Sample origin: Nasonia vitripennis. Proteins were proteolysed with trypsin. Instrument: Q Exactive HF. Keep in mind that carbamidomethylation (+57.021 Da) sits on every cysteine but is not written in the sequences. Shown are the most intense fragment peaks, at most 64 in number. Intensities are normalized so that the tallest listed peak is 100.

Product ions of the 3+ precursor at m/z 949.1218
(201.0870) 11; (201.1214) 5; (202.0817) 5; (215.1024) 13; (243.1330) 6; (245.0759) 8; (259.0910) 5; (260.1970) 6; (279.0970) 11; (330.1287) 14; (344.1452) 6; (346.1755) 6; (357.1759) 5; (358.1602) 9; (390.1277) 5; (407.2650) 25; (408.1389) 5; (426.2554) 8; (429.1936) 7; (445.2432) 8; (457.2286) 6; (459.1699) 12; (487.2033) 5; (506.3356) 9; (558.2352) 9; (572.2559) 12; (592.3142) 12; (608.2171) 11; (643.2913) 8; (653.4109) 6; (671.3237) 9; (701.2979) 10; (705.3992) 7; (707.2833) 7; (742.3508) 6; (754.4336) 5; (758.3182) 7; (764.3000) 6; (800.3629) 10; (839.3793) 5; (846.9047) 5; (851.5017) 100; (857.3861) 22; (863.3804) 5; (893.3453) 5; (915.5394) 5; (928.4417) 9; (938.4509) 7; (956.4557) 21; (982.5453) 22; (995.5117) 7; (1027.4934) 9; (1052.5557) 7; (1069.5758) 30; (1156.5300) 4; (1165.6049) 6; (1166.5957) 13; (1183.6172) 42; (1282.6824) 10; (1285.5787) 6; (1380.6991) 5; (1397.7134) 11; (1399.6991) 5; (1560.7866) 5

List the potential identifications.
VDVDELEGVAEEYDVNSMPTFVFIK
Assignment confidence: very strong

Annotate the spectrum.
  201.09 int. AE
  202.08 int. NS
  215.10 b2
  243.13 int. EL
  245.08 int. DE
  259.09 int. EE
  260.20 y2
  279.10 int. YD
  330.13 int. DVD
  344.15 int. VDE
  346.18 int. PTF
  357.18 int. EGVA
  358.16 int. DEL
  390.13 int. EYD-H2O
  407.27 y3
  408.14 int. EYD
  426.26 y7 2+
  429.19 b4
  445.24 int. PTFV
  457.23 int. VDEL
  459.17 int. DVDE
  487.20 int. DELE
  506.34 y4
  558.24 b5
  592.31 y10 2+
  671.32 b6
  705.40 int. PTFVFI
  800.36 b7
  839.38 b8-H2O
  851.50 y7
  857.39 b8
  938.45 b9-H2O
  956.46 b9
  982.55 y8
  1027.49 b10
  1052.56 y9-NH3
  1069.58 y9
  1156.53 b11
  1165.60 y10-H2O
  1166.60 y10-NH3
  1183.62 y10
  1282.68 y11
  1285.58 b12
  1380.70 y12-NH3
  1397.71 y12
  1560.79 y13

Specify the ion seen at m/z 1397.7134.
The ion observed at m/z 1397.7134 is y12. It represents the last 12 residues (DVNSMPTFVFIK), charge 1+.

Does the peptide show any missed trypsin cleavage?
No missed cleavages.

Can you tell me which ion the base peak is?
Identity of m/z 851.5017: y7 - the last 7 residues (PTFVFIK), charge 1+.

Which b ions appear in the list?
b2, b4, b5, b6, b7, b8, b9, b10, b11 and b12.